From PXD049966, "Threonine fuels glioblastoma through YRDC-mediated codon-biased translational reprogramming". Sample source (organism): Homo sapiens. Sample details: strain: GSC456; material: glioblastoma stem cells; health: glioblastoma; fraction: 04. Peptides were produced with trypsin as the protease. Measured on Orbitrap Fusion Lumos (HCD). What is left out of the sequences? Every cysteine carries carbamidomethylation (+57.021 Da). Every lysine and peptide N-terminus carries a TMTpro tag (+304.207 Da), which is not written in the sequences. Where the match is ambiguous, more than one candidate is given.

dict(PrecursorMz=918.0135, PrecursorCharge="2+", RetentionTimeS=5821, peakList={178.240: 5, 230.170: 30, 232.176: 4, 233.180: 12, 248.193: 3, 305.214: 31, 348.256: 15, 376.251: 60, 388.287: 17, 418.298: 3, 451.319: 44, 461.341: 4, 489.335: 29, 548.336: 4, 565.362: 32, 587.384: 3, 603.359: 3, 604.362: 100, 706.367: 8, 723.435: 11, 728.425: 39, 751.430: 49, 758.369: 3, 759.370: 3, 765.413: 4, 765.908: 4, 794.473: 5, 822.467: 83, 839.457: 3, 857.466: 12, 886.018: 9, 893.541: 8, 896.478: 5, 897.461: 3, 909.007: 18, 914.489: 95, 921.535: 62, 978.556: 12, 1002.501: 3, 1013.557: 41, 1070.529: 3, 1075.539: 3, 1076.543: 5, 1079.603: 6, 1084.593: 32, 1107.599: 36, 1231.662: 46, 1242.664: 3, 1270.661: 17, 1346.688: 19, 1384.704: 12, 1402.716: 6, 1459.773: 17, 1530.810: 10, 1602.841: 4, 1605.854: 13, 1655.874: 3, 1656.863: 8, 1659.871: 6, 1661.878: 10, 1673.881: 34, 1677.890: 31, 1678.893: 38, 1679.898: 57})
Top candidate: ALDFAVGEYNK (secure)
Modifications: only the fixed ones; Monoisotopic mass: 1834.0122 Da; Taxon: Homo sapiens; Order not shown by the fragments: none
Assigned peaks: 451.32 is y1, 565.36 is y2, 728.43 is y3, 857.47 is y4, 914.49 is y5, 1013.56 is y6, 1084.59 is y7, 1231.66 is y8, 1346.69 is y9, 1459.77 is y10, 376.25 is b1, 489.34 is b2, 604.36 is b3, 751.43 is b4, 822.47 is b5, 921.54 is b6, 978.56 is b7, 1107.60 is b8, 1270.66 is b9, 1384.70 is b10, 548.34 is y2-NH3, 839.46 is y4-H2O, 896.48 is y5-H2O, 897.46 is y5-NH3, 348.26 is a1, 461.34 is a2, 723.44 is a4, 794.47 is a5, 893.54 is a6, 1079.60 is a8, 1242.66 is a9, 909.01 is precursor-H2O++, 305.21 is whole tag